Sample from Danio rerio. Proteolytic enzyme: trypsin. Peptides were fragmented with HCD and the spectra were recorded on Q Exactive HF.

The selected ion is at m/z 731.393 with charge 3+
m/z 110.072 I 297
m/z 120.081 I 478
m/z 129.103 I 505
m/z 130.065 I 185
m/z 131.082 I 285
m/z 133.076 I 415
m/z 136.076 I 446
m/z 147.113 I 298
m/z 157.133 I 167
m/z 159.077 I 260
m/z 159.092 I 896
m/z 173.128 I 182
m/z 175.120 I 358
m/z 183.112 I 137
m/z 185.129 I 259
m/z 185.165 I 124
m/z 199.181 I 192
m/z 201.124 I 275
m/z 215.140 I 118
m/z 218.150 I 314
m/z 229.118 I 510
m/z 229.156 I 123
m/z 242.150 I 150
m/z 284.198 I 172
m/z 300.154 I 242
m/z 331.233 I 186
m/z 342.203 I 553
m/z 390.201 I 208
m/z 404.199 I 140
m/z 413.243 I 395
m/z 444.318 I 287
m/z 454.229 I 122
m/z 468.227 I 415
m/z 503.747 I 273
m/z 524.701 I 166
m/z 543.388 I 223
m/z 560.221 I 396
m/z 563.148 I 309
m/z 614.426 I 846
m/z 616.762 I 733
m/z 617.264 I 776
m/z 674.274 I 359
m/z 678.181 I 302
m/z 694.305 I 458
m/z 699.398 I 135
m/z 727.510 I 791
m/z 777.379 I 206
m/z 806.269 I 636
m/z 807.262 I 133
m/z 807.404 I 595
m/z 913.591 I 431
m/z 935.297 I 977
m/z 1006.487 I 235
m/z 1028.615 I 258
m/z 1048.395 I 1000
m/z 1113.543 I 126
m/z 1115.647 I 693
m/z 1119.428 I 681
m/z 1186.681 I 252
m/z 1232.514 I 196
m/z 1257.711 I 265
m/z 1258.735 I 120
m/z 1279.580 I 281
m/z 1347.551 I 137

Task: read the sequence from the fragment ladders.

The precursor ion (m/z 731.393, charge 3+) has a neutral mass of 2191.157 Da.

y ladder from the C-terminus, baseline water + proton = 19.018:
y1 147.113: +128.095 = K
y2 218.150: +71.037 = A
y3 331.233: +113.083 = L/I
y4 444.318: +113.085 = L/I
y5 543.388: +99.070 = V
y6 614.426: +71.038 = A
y7 727.510: +113.084 = L/I
y8 913.591: +186.081 = W
y9 1028.615: +115.024 = D
y10 1115.647: +87.032 = S
y11 1186.681: +71.034 = A
y12 1257.711: +71.030 = A
Mass difference, last y ion to MH+: 934.45 = a gap, not read here

b series | from N-terminus | start H+ (1.007):
b2 159.077: +158.070 = a gap that may be A + S, or G + T (this step gives no order)
b 694.305: +535.228 = a gap, not read here
b 1006.487: +312.182 = a gap, not read here
b 1279.580: +273.093 = a gap that may be S + W (this step gives no order)

Joining the ladders at b 694.305 and y 1257.711: 241.16 = a gap that may be L/I + Q (this step gives no order)

These steps get as far as {158.070}{535.228}{241.16}AASDWLAVLLAK, leaving the gaps open. Each L may be isoleucine.

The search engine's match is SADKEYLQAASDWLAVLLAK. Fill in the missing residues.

SA accounts for the 158.070 gap (calc. 158.069).
DKEY accounts for the 535.228 gap (calc. 535.228).
LQ accounts for the 241.16 gap (calc. 241.143).
Whole peptide: calculated 2191.152 Da, measured 2191.157.

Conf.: 0.99
Fragment matches:
147.113 → y1
218.150 → y2
331.233 → y3
444.318 → y4
543.388 → y5
614.426 → y6
727.510 → y7
913.591 → y8
1028.615 → y9
1115.647 → y10
1186.681 → y11
1257.711 → y12
159.077 → b2
694.305 → b6
404.199 → b7++
468.227 → b8++
1006.487 → b9
503.747 → b9++
1279.580 → b12
129.103 → y1-H2O
201.124 → y2-NH3
131.082 → a2
157.133 → internal LA-CO
185.129 → internal LA
242.150 → internal LQ
284.198 → internal LAV
136.076 → immonium Y
159.092 → immonium W